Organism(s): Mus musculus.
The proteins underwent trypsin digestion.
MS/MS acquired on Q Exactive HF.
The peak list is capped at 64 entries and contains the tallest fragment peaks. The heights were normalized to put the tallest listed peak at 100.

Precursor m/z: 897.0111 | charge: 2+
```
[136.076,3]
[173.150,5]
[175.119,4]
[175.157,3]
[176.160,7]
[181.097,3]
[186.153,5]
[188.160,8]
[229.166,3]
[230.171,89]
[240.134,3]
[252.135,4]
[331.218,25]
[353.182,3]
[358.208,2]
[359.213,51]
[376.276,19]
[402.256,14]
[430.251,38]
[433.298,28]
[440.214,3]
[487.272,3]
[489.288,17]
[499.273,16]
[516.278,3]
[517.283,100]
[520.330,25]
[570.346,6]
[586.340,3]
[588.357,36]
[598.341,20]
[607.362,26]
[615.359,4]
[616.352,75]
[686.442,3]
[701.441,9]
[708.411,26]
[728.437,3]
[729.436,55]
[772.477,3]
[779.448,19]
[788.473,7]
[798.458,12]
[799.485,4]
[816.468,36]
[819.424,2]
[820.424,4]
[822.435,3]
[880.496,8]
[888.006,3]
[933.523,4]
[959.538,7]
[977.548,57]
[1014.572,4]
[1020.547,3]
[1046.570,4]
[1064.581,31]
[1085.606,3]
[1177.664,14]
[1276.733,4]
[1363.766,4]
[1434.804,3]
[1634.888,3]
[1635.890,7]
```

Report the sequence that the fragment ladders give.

The precursor, m/z 897.0111 with charge state 2+, has neutral mass 1792.008 Da.

y ladder, starting at 19.018 for water plus a proton, read from the C-terminus:
y1 376.276: +357.258 = K(+229.16)
y2 433.298: +57.022 = G
y3 520.330: +87.032 = S
y4 607.362: +87.032 = S
y5 708.411: +101.049 = T
y6 779.448: +71.037 = A
y7 880.496: +101.048 = T
y8 977.548: +97.052 = P
y9 1064.581: +87.033 = S
y10 1177.664: +113.083 = L/I
y11 1276.733: +99.069 = V
y12 1363.766: +87.033 = S
y13 1434.804: +71.038 = A
Taking the last y ion from MH+ leaves 358.21 = E with the terminal +229.16

In the b series, reading runs from the N-terminus and begins at a proton (1.007):
b1 359.213: +358.206 = E with the terminal +229.16
b2 430.251: +71.038 = A
b3 517.283: +87.032 = S
b4 616.352: +99.069 = V
b5 729.436: +113.084 = L/I
b6 816.468: +87.032 = S
b8 1014.572: +198.104 = possibly P + T
b9 1085.606: +71.034 = A

The matched peptide reads (tmt)-EASVLSPTATSSGK(tmt) and has a calculated mass of 1791.998 Da. Caveat: nothing in these steps tells L from I.

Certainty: near certain
Peak annotations: [(230.171, "whole tag"), (331.218, "a(1)"), (359.213, "b(1)"), (376.276, "y(1)"), (402.256, "a(2)"), (430.251, "b(2)"), (433.298, "y(2)"), (489.288, "a(3)"), (499.273, "b(3)-H2O"), (517.283, "b(3)"), (520.330, "y(3)"), (588.357, "a(4)"), (598.341, "b(4)-H2O"), (607.362, "y(4)"), (616.352, "b(4)"), (701.441, "a(5)"), (708.411, "y(5)"), (729.436, "b(5)"), (779.448, "y(6)"), (788.473, "a(6)"), (798.458, "b(6)-H2O"), (816.468, "b(6)"), (880.496, "y(7)"), (888.006, "p-H2O 2+"), (959.538, "y(8)-H2O"), (977.548, "y(8)"), (1014.572, "b(8)"), (1046.570, "y(9)-H2O"), (1064.581, "y(9)"), (1085.606, "b(9)"), (1177.664, "y(10)"), (1276.733, "y(11)"), (1363.766, "y(12)"), (1434.804, "y(13)")]